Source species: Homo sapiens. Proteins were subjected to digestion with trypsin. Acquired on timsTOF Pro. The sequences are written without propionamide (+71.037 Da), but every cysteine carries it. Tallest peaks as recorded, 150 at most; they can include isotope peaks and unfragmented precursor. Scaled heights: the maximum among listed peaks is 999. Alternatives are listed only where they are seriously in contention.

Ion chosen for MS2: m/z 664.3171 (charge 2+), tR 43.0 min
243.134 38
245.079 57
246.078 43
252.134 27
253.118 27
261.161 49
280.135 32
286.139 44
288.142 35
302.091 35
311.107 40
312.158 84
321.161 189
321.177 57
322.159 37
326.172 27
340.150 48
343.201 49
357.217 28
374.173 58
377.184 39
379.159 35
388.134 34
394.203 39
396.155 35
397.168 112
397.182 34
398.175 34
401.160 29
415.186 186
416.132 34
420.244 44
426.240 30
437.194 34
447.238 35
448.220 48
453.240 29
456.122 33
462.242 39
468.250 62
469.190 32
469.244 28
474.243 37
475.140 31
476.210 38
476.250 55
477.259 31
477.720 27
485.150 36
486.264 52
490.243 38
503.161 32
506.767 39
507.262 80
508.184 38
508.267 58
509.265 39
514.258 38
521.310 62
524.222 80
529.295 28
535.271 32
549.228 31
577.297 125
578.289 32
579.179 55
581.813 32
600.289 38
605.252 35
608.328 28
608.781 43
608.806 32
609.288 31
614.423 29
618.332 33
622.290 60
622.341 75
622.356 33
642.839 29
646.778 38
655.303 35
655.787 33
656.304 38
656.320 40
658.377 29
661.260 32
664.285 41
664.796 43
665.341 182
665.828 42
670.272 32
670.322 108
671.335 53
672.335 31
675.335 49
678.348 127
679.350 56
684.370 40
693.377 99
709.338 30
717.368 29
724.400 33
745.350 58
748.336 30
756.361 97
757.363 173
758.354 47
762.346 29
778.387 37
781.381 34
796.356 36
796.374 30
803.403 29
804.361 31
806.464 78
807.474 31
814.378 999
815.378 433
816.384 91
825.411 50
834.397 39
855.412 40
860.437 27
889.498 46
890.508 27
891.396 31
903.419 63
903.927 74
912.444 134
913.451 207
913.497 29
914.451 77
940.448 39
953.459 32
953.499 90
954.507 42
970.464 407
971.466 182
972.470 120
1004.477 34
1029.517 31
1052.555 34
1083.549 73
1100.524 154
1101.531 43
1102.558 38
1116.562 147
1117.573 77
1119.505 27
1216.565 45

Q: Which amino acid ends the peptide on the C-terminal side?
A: That is lysine (K).

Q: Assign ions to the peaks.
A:
* 321.16 = y2 +CK
* 507.26 = y4 +SV
* 670.32 = y5 +Y
* 757.36 = y6 +S
* 814.38 = y7 +G
* 913.45 = y8 +V
* 970.46 = y9 +G
* 1083.55 = y10 +I
* 245.08 = b2 +ED
* 415.19 = b4 +IG
* 514.26 = b5 +V
* 490.24 = y4-NH3
* 796.36 = y7-H2O
* 448.22 = y8-H2O++
* 953.46 = y9-NH3
* 340.15 = b3-H2O
* 397.17 = b4-H2O
* 655.30 = prec-H2O++
* 286.14 = int. DIG
* 524.22 = int. YSVC
* 398.18 = b4-H2O isotope
* 815.38 = y7 isotope
* 816.38 = y7 2nd isotope
* 914.45 = y8 isotope
* 971.47 = y9 isotope
* 972.47 = y9 2nd isotope

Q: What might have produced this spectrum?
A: EDIGVGSYSVCK (99%)

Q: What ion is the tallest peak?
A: m/z 814.378 is y7: the last 7 residues (GSYSVCK), charge 1+.